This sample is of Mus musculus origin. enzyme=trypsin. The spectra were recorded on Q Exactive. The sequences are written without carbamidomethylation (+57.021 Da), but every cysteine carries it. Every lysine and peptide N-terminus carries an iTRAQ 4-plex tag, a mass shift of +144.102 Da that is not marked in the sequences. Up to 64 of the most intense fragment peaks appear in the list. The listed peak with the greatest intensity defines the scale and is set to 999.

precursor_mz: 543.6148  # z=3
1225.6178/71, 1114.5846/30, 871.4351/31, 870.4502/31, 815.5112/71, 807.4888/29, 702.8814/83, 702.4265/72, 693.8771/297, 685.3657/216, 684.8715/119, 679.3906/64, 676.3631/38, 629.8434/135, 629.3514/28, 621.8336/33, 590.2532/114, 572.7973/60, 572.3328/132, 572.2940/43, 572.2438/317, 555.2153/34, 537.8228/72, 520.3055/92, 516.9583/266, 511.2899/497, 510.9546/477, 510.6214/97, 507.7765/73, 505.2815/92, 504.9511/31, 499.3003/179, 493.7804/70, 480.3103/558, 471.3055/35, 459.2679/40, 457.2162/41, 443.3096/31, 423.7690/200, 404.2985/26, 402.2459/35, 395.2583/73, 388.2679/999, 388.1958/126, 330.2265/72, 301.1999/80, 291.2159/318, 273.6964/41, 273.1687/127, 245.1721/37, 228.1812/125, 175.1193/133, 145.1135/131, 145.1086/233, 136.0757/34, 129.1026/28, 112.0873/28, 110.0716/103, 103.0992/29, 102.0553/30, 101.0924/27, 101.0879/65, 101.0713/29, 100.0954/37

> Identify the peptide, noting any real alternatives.
QDS[Phospho]DLGKEPK
Estimated confidence: 99%

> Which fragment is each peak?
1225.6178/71 [?], 1114.5846/30 [?], 871.4351/31 [?], 870.4502/31 [?], 815.5112/71 [?], 807.4888/29 [?], 702.8814/83 [?], 702.4265/72 [?], 693.8771/297 [?], 685.3657/216 [?], 684.8715/119 [?], 679.3906/64 [?], 676.3631/38 [?], 629.8434/135 [y9-H3PO4 2+], 629.3514/28 [?], 621.8336/33 [?], 590.2532/114 [?], 572.7973/60 [b8-H3PO4 2+ iso1], 572.3328/132 [y8-H3PO4 2+], 572.2940/43 [b8-H3PO4 2+], 572.2438/317 [b4-H3PO4], 555.2153/34 [?], 537.8228/72 [y7 2+], 520.3055/92 [?], 516.9583/266 [?], 511.2899/497 [p-H3PO4 3+ iso1], 510.9546/477 [p-H3PO4 3+], 510.6214/97 [?], 507.7765/73 [b7-H3PO4 2+], 505.2815/92 [?], 504.9511/31 [?], 499.3003/179 [y3-H2O], 493.7804/70 [?], 480.3103/558 [y6 2+], 471.3055/35 [y6-H2O 2+], 459.2679/40 [int GKE], 457.2162/41 [b3-H3PO4], 443.3096/31 [int LGK], 423.7690/200 [y5 2+], 404.2985/26 [?], 402.2459/35 [int KE], 395.2583/73 [y4 2+], 388.2679/999 [y2], 388.1958/126 [b2], 330.2265/72 [int GK], 301.1999/80 [?], 291.2159/318 [y1], 273.6964/41 [?], 273.1687/127 [b1], 245.1721/37 [a1], 228.1812/125 [?], 175.1193/133 [?], 145.1135/131 [?], 145.1086/233 [cleaved tag], 136.0757/34 [?], 129.1026/28 [?], 112.0873/28 [?], 110.0716/103 [?], 103.0992/29 [?], 102.0553/30 [imm. E], 101.0924/27 [?], 101.0879/65 [?], 101.0713/29 [imm. Q], 100.0954/37 [?]